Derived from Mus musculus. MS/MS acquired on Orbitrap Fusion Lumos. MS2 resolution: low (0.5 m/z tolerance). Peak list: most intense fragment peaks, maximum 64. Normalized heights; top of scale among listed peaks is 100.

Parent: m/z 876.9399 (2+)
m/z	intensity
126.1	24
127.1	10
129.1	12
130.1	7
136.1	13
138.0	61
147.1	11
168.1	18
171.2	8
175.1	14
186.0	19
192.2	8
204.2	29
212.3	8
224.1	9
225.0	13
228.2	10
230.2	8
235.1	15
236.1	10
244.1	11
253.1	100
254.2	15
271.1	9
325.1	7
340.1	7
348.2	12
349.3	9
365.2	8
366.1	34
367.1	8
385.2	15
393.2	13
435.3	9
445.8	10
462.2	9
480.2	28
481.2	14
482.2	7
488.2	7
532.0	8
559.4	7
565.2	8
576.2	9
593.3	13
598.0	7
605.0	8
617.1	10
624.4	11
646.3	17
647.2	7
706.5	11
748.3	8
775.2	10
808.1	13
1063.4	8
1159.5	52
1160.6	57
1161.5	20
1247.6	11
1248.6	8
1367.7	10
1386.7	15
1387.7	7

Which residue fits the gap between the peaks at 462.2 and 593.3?
gap=131.1; residue=methionine (M); residue mass=131.0

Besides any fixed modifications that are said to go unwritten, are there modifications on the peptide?
Yes. On the peptide: phosphorylation on T8.

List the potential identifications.
HRLVDMLT[+79.9663]NMLTTK - 99%

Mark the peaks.
129.1 y1-18
147.1 y1
230.2 y2-18
462.2 y4
488.2 b4-18
532.0 b9-98(2+)
593.3 y5
624.4 y10(2+)
646.3 b10(2+)
1160.6 b9
1161.5 b9 isotope
1247.6 y10
1386.7 b11-18